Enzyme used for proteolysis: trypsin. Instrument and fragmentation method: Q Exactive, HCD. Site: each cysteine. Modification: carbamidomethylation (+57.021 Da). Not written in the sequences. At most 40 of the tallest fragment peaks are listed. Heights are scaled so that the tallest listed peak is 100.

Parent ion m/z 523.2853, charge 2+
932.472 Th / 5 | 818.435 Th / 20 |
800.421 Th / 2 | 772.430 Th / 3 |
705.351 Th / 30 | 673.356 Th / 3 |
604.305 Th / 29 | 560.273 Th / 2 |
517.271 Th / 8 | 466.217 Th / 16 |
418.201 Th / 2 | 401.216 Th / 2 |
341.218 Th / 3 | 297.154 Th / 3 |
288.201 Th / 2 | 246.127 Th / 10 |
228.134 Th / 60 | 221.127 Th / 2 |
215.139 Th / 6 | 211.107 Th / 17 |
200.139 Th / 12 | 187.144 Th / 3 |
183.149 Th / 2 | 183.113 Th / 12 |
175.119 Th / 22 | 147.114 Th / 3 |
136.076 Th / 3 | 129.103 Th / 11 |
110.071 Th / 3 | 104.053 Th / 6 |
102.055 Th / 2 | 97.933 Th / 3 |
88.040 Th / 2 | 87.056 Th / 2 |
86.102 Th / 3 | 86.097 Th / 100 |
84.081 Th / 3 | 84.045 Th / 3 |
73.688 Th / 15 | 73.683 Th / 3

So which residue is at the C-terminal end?
The residue is arginine (R).

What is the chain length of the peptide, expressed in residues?
Its length is 9 residues.

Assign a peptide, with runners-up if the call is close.
LNLTSVQDR
Chance of being right: 0.99

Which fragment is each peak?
[(86.097, "immonium L/I"), (228.134, "b2"), (705.351, "y6"), (604.305, "y5"), (175.119, "y1"), (818.435, "y7"), (211.107, "b2-NH3"), (200.139, "a2"), (517.271, "y4"), (215.139, "int. LT"), (932.472, "y8"), (84.045, "immonium Q-NH3"), (341.218, "b3"), (187.144, "int. LT-CO"), (87.056, "immonium N"), (800.421, "y7-H2O"), (88.040, "immonium D"), (418.201, "y3")]

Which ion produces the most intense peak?
The identity of the m/z 86.097 peak is immonium L/I: the immonium ion of leucine or isoleucine.